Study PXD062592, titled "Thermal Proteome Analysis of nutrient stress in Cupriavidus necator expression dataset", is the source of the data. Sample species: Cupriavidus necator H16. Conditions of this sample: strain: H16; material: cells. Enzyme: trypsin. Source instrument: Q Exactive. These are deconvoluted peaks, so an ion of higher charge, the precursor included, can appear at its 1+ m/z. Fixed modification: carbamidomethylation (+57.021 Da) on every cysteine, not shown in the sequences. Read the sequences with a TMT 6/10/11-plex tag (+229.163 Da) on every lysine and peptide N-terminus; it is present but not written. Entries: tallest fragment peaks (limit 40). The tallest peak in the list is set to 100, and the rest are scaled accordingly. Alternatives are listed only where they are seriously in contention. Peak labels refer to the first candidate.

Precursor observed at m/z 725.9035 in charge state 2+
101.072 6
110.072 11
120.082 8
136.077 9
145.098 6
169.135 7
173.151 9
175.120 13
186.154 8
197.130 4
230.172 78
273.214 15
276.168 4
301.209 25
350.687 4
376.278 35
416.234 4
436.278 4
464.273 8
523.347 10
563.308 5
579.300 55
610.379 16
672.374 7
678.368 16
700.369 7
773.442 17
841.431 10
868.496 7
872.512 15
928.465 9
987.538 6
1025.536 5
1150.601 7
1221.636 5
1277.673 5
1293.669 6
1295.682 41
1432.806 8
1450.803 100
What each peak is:
* 120.082 = F immonium
* 136.077 = Y immonium
* 230.172 = intact tag
* 273.214 = a1
* 301.209 = b1
* 376.278 = y1
* 436.278 = a2
* 464.273 = b2
* 523.347 = y2
* 579.300 = b3
* 610.379 = y3
* 678.368 = b4
* 773.442 = y4
* 841.431 = b5
* 872.512 = y5
* 928.465 = b6
* 987.538 = y6
* 1150.601 = y7
* 1450.803 = prec
Candidate: AYDVYSFK
Est. probability: 0.99
Alternative assignments: none found
Theoretical neutral mass: 1449.7910 Da
Precursor mass error: +1.0 ppm
Bonds covered: 7 of 7
From protein: Ubiquinone/menaquinone biosynthesis C-methyltransferase UbiE (ubiE, Q0KEH6)
Species: Cupriavidus necator
Neutral mass: 1449.792 Da